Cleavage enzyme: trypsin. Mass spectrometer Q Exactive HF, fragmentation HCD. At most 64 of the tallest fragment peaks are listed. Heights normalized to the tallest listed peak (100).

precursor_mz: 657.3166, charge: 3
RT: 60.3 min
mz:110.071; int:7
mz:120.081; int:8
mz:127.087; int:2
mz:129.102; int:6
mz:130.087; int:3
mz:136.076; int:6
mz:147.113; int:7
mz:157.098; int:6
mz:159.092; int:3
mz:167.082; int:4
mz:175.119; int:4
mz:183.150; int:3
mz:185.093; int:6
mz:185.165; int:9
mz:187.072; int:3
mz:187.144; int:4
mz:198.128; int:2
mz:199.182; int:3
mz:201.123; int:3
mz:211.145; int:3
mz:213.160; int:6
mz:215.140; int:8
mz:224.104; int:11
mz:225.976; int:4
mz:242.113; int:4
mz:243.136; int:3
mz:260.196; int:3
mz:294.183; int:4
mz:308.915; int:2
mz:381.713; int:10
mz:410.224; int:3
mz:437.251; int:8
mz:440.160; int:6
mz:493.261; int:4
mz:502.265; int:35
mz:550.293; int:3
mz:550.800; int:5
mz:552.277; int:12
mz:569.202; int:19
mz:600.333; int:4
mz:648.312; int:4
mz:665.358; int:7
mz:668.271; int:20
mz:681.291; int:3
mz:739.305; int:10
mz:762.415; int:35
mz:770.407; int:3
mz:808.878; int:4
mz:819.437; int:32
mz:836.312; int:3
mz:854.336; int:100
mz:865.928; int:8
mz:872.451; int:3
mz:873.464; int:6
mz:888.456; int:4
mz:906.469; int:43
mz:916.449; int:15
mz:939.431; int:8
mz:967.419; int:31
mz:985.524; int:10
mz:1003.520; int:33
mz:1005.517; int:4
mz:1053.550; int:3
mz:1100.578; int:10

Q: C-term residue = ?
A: R (arginine).

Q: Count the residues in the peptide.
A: 17 residues.

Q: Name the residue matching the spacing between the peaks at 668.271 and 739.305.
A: The separation is 71.034, consistent with alanine (A) at residue mass 71.037.

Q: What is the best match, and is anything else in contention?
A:
1. [Acetyl]-MEHEVADLPSGPLDVYR, probability 99%

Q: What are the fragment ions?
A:
- 175.119: y1
- 437.251: y3
- 552.277: y4
- 665.358: y5
- 762.415: y6
- 381.713: y6^2
- 819.437: y7
- 410.224: y7^2
- 906.469: y8
- 1003.520: y9
- 502.265: y9^2
- 440.160: b3
- 569.202: b4
- 668.271: b5
- 739.305: b6
- 854.336: b7
- 967.419: b8
- 888.456: y8-H2O
- 493.261: y9-H2O^2
- 550.293: y10-NH3^2
- 939.431: a8
- 157.098: internal-PS-CO
- 167.082: internal-PS-H2O
- 183.150: internal-LP-CO
- 185.093: internal-PS
- 187.072: internal-AD
- 211.145: internal-LP
- 224.104: internal-PSG-H2O
- 242.113: internal-PSG
- 110.071: imm. H
- 136.076: imm. Y

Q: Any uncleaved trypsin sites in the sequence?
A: No.

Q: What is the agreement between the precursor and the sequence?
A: The m/z calculates to 657.3157, so the error is +1.4 ppm.

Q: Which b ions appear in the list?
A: b3, b4, b5, b6, b7 and b8.

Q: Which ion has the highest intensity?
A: It is b7 at m/z 854.336: the first 7 residues (MEHEVAD), charge 1+.